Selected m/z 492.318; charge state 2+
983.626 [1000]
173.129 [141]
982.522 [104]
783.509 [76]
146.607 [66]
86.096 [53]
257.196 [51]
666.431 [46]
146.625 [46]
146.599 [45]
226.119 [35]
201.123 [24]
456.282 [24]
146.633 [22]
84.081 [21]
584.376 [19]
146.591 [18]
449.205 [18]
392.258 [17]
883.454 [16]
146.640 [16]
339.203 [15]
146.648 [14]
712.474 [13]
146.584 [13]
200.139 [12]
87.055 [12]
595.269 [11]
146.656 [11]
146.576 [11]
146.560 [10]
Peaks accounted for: 84.08 = immonium K-NH3, 86.10 = immonium L/I, 173.13 = a2, 201.12 = b2, 392.26 = y7++, 456.28 = y4, 584.38 = y5, 712.47 = y6, 783.51 = y7, 983.63 = precursor
Proposed sequence: SIAKKPQLV - 99%
PTMs: none; Chemical formula: C45H82N12O12; Theoretical neutral mass: 982.6175 Da; Backbone bonds with an ion: 4 of 8; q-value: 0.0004; Protein match: Phospholipase ABHD3 (ABHD3, Q8WU67); Position in protein: 51-59; Organism: Homo sapiens; Precursor neutral mass: 982.621 Da; Residues the ladder does not order: S1-I2, P6-V9

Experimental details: The origin of the sample is Homo sapiens. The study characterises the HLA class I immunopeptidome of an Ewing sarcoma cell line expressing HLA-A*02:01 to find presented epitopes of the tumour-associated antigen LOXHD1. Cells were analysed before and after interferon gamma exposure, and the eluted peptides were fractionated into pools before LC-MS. The peptides were measured without protease digestion. Acquisition instrument: Orbitrap Fusion.